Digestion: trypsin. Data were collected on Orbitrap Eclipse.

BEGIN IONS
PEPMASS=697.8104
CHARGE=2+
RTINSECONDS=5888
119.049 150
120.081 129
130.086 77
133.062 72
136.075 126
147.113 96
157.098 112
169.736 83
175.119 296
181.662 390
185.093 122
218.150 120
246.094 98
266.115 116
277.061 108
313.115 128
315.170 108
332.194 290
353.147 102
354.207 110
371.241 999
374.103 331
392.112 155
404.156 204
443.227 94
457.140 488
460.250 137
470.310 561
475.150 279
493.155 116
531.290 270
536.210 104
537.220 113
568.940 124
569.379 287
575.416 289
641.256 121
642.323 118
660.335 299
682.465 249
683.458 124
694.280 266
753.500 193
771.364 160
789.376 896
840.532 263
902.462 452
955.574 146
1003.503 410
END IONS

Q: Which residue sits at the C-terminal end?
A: Lysine [K].

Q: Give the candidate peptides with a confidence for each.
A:
1. EDM(ox)TLEEAQNAK [0.99]

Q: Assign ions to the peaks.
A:
m/z 130.086: y1-NH3
m/z 147.113: y1
m/z 218.150: y2
m/z 315.170: y3-NH3
m/z 332.194: y3
m/z 374.103: b3-H2O
m/z 392.112: b3
m/z 443.227: y4-NH3
m/z 460.250: y4
m/z 475.150: b4-H2O
m/z 493.155: b4
m/z 531.290: y5
m/z 642.323: y6-H2O
m/z 660.335: y6
m/z 771.364: y7-H2O
m/z 789.376: y7
m/z 902.462: y8
m/z 1003.503: y9

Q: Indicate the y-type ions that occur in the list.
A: y1, y2, y3, y4, y5, y6, y7, y8 and y9.

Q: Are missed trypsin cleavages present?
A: Missed cleavages: none.

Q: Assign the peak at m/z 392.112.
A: The signal at m/z 392.112 corresponds to b3, namely the first 3 residues (EDM), charge 1+.